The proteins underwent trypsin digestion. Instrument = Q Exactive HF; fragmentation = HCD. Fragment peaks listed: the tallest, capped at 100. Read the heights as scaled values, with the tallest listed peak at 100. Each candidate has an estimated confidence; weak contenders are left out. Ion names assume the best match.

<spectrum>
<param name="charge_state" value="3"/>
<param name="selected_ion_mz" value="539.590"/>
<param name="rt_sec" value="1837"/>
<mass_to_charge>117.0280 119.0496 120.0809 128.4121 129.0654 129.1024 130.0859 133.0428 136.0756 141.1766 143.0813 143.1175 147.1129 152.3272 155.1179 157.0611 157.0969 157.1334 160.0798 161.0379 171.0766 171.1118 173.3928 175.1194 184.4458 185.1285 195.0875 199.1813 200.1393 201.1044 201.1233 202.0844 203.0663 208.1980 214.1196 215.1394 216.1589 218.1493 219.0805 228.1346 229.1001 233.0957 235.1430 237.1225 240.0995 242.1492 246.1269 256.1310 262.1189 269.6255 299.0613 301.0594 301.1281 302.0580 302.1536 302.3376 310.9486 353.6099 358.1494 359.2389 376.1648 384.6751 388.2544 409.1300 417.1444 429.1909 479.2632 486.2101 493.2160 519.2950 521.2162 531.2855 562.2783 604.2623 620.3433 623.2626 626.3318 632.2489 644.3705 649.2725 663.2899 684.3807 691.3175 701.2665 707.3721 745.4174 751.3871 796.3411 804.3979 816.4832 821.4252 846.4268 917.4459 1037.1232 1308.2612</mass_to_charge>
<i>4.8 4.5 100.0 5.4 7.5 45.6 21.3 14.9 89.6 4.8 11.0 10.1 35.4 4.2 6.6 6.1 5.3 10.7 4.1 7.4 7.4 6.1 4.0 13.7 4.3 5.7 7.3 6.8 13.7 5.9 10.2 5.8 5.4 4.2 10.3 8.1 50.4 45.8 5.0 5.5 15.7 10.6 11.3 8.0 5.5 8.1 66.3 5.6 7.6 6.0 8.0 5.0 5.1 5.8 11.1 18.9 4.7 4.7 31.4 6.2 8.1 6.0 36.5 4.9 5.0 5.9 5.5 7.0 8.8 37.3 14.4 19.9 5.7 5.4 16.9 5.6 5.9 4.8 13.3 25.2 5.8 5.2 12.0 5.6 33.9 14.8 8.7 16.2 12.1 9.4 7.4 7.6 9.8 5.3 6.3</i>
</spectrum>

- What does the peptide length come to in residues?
  Residue count: 14.

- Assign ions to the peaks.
  147.1129 is y1+ +K; 218.1493 is y2+ +A; 388.2544 is y4+ +GI; 519.2950 is y5+ +M; 620.3433 is y6+ +T; 707.3721 is y7+ +S; 821.4252 is y8+ +N; 358.1494 is b3+ +YGH; 521.2162 is b4+ +Y; 649.2725 is b5+ +Q; 796.3411 is b6+ +F; 129.1024 is y1-H2O+; 130.0859 is y1-NH3+; 200.1393 is y2-H2O+; 201.1233 is y2-NH3+; 804.3979 is y8-NH3+; 632.2489 is b5-NH3+; 493.2160 is a4+; 143.1175 is GI-CO internal; 157.1334 is IA-CO internal; 171.1118 is GI internal; 185.1285 is IA internal; 195.0875 is GH internal; 233.0957 is TM internal; 242.1492 is GIA internal; 262.1189 is FN internal; 301.1281 is HY internal; 302.1536 is MGI internal; 429.1909 is HYQ internal; 486.2101 is GHYQ internal; 120.0809 is imm F; 136.0756 is imm Y

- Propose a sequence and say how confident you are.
    YGHYQFNSTMGIAK [near certain, 99%]

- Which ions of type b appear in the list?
  b3, b4, b5 and b6.

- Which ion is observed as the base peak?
  At m/z 120.0809 the ion is imm F, which denotes the immonium ion of phenylalanine.

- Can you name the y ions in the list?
  y1, y2, y4, y5, y6, y7 and y8.